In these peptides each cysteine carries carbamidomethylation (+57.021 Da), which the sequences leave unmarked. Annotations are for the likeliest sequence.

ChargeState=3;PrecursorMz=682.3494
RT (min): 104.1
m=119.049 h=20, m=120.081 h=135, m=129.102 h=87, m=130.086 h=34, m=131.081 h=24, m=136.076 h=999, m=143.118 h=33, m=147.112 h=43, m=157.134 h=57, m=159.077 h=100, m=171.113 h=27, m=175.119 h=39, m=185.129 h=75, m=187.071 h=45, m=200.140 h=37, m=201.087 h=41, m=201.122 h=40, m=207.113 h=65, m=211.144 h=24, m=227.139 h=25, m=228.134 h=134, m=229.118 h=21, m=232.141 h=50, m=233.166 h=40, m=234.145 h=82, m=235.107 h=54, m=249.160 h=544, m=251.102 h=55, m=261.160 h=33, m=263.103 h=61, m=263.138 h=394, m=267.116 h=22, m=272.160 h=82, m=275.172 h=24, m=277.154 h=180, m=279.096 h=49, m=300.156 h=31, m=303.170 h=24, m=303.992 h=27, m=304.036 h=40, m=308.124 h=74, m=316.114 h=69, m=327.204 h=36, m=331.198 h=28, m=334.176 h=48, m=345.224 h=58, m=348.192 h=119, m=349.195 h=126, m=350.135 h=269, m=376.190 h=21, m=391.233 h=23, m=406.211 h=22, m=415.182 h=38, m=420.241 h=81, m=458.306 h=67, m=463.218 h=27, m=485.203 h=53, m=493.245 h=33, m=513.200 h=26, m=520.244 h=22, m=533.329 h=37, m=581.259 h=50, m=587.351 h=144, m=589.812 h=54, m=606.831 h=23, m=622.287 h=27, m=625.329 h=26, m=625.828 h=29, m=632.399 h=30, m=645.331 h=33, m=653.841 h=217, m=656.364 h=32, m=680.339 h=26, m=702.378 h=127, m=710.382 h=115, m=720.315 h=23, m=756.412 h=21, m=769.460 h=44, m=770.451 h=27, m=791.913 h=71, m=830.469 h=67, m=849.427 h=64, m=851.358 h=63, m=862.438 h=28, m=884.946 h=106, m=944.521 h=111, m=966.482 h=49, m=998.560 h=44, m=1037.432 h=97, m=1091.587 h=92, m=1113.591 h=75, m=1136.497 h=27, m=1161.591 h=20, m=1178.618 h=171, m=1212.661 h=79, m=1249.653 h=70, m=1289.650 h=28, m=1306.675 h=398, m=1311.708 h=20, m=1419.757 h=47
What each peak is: {"175.119": "y1", "232.141": "y2", "345.224": "y3", "458.306": "y4", "587.351": "y5", "702.378": "y6", "830.469": "y7", "944.521": "y8", "1091.587": "y9", "1178.618": "y10", "589.812": "y10^2", "1249.653": "y11", "625.329": "y11^2", "1306.675": "y12", "653.841": "y12^2", "1419.757": "y13", "710.382": "y13^2", "791.913": "y14^2", "849.427": "y15^2", "884.946": "y16^2", "966.482": "y17^2", "277.154": "b2", "348.192": "b3", "463.218": "b4", "1161.591": "y10-NH3", "1289.650": "y12-NH3", "645.331": "y12-NH3^2", "249.160": "a2", "131.081": "AS-CO internal", "143.118": "IG-CO internal", "159.077": "AS internal", "171.113": "IG internal", "187.071": "AD internal", "207.113": "YA-CO internal", "235.107": "YA internal", "251.102": "DY-CO internal", "279.096": "DY internal", "334.176": "YIG internal", "350.135": "YAD internal", "513.200": "YADY internal", "120.081": "immonium F", "136.076": "immonium Y", "625.828": "y11^2 isotope"}
Peptide call: IYADYIGASFNKDEILGR (prob. 99%)
Mods: none | Monoisotopic mass: 2044.0266 Da | Precursor error: -0.1 ppm | Backbone bonds with an ion: 17 of 17 | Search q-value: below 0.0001 | Precursor neutral mass: 2044.026 Da | Stretches of unproven order: none

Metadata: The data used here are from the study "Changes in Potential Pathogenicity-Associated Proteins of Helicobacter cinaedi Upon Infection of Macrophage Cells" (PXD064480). The sample analysed here came from Helicobacter cinaedi CCUG 18818 = ATCC BAA-847. Proteome of Helicobacter cinaedi strain BAA-847 was profiled under standard culture conditions and after 24 h infection of M1-type macrophages derived from donor blood, to find proteins linked to pathogenicity and foam cell formation. Sample conditions: strain: ATCC BAA-847. The digesting enzyme was trypsin. MS instrument: Q Exactive HF.